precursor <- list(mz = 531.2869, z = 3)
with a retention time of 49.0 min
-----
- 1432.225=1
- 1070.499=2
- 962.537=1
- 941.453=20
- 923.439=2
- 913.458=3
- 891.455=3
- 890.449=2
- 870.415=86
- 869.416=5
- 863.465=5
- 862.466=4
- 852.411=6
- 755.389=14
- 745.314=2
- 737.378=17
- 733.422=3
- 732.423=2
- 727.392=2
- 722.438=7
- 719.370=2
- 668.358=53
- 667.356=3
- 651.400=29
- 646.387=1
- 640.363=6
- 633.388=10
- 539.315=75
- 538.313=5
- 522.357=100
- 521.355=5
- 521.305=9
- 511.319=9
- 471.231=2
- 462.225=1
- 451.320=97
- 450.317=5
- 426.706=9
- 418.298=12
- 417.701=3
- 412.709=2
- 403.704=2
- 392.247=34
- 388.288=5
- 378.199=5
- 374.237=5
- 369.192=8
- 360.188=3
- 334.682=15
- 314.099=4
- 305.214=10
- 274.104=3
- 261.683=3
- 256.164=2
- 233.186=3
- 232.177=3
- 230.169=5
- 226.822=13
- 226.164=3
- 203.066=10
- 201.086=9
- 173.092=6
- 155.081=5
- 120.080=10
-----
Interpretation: (tmtpro)-SFESDAEAK(tmtpro) (prob. 99%)
Mods: a TMTpro tag on the N-terminus and a TMTpro tag on K9; Molecular formula: C57[13C]14H112N12[15N]4O24; Precursor error: +0.1 ppm; Stretches of unproven order: none
Peak identities: 451.320 is y1, 226.164 is y1(2+), 522.357 is y2, 261.683 is y2(2+), 651.400 is y3, 722.438 is y4, 392.247 is b1, 539.315 is b2, 668.358 is b3, 755.389 is b4, 870.415 is b5, 941.453 is b6, 1070.499 is b7, 633.388 is y3-H2O, 521.305 is b2-H2O, 737.378 is b4-H2O, 852.411 is b5-H2O, 923.439 is b6-H2O, 511.319 is a2, 640.363 is a3, 727.392 is a4, 913.458 is a6, 173.092 is int AE-CO, 201.086 is int AE, 203.066 is int SD, 274.104 is int SDA, 120.080 is immonium F, 305.214 is tag ion

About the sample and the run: The protease used was trypsin. Spectra from Orbitrap Fusion Lumos.